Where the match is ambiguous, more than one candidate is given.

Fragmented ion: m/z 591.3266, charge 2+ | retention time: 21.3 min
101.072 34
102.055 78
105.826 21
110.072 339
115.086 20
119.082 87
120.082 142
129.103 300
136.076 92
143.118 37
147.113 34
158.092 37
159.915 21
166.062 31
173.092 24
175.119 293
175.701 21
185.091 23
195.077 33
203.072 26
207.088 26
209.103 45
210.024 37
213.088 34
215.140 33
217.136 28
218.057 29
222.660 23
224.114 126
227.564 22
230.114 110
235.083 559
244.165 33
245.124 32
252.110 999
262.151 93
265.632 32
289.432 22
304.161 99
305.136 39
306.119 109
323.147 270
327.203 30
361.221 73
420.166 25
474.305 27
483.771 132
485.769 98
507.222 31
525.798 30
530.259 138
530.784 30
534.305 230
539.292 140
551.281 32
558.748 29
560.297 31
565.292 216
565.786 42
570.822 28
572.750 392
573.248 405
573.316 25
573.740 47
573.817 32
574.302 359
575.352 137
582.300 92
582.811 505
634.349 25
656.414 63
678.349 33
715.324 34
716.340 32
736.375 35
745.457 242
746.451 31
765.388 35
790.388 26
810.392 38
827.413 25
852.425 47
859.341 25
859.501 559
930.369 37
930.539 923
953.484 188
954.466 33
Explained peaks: 252.110 b2; 930.539 y9; 235.083 b2-17; 859.501 y8; 582.811 parent-17^2; 110.072 imm(H); 175.119 y1; 323.147 b3; 745.457 y7; 534.305 y10^2; 575.352 y5; 224.114 a2; 306.119 b3-17; 262.151 y2; 361.221 y3; 209.103 int. HA; 305.136 b3-18; 158.092 y1-17; 215.140 int. LT; 245.124 y2-17; 474.305 y4; 420.166 b4-17
ID: NHANGLTLVSR (confident, 99%)
Modifications: none
Elemental formula: C49H84N18O16
Precursor mass error: +6.2 ppm
Explained intensity: 55%
Backbone bonds with an ion: 9 of 10
Residues the ladder does not order: G5-L6

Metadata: Species: Homo sapiens. Sample conditions: strain: HUVEC; material: endothelial cell lysate immunoprecipitate; treatment: VEGF; time: 60 min; method: nanoLC-MS/MS Q Exactive, label-free DDA. MS/MS fragmentation: HCD.